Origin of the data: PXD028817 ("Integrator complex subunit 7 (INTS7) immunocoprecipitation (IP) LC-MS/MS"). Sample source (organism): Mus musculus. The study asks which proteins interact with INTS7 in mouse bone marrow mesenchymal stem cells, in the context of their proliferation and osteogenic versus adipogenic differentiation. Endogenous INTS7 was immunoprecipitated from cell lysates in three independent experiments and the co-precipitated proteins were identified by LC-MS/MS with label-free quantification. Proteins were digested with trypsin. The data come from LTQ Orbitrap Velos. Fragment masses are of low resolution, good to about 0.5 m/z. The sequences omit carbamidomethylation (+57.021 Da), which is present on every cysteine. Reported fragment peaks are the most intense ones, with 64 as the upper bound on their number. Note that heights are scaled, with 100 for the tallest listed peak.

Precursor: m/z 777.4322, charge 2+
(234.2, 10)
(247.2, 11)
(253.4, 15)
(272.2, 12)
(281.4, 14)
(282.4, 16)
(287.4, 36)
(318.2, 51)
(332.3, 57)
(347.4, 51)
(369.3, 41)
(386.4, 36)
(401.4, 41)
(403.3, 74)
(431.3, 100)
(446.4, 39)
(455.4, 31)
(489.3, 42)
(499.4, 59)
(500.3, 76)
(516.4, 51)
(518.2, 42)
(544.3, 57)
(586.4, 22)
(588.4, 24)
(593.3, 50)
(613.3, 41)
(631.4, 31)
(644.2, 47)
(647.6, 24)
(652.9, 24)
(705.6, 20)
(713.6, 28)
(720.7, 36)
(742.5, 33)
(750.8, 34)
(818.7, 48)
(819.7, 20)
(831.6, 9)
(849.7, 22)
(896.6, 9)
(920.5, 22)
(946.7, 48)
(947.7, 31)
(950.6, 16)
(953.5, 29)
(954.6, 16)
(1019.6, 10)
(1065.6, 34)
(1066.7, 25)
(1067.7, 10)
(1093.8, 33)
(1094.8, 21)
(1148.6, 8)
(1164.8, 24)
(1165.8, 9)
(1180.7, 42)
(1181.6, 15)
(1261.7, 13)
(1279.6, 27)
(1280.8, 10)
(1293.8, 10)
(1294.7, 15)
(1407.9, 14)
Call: IFEAFKLTDDVKK
Certainty: 0.99
Could also be: n/a
Mods: none | Monoisotopic mass: 1552.8501 Da | Error: -0.2 ppm | Protein: Splicing factor 3B subunit 2 (Sf3b2, Q3UJB0)
Marked peaks: 489.3 [y4+] | 586.4 [y5-H2O+] | 647.6 [y11++] | 705.6 [y6+] | 818.7 [y7+] | 819.7 [y7+ isotope] | 831.6 [b7-H2O+] | 849.7 [b7+] | 946.7 [y8+] | 947.7 [y8+ isotope] | 950.6 [b8+] | 1065.6 [b9+] | 1066.7 [b9+ isotope] | 1093.8 [y9+] | 1094.8 [y9+ isotope] | 1164.8 [y10+] | 1165.8 [y10+ isotope] | 1180.7 [b10+] | 1181.6 [b10+ isotope] | 1261.7 [b11-H2O+] | 1279.6 [b11+] | 1293.8 [y11+] | 1407.9 [b12+]